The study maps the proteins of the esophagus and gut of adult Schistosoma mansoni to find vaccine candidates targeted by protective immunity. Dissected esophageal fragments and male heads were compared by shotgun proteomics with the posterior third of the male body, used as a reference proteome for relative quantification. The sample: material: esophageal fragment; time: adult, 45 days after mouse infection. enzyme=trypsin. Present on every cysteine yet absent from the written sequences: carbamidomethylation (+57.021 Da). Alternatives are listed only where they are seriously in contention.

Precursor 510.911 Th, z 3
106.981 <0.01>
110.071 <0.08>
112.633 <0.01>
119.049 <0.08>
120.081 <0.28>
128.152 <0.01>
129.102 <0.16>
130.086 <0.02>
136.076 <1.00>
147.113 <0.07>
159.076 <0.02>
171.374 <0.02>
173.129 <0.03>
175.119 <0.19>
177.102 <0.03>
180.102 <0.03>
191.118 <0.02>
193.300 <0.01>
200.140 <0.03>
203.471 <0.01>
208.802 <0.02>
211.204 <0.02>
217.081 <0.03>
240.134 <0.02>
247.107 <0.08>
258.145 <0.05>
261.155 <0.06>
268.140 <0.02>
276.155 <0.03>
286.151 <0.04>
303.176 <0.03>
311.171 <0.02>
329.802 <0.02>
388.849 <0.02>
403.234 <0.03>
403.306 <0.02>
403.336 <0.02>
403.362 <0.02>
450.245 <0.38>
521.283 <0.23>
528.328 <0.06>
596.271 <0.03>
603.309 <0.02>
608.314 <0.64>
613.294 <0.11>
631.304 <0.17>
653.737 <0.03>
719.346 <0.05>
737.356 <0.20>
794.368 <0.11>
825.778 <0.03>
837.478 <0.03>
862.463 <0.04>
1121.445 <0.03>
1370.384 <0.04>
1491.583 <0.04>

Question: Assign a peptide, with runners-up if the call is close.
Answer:
* KAQESSYESAFQR | 0.99

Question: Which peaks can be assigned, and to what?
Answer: 175.12 y1, 303.18 y2, 450.25 y3, 521.28 y4, 608.31 y5, 737.36 y6, 200.14 b2, 631.30 b6, 794.37 b7, 286.15 y2-17, 719.35 y6-18, 311.17 b3-17, 613.29 b6-18, 603.31 a6, 159.08 int. SA, 217.08 int. ES, 120.08 F immonium, 136.08 Y immonium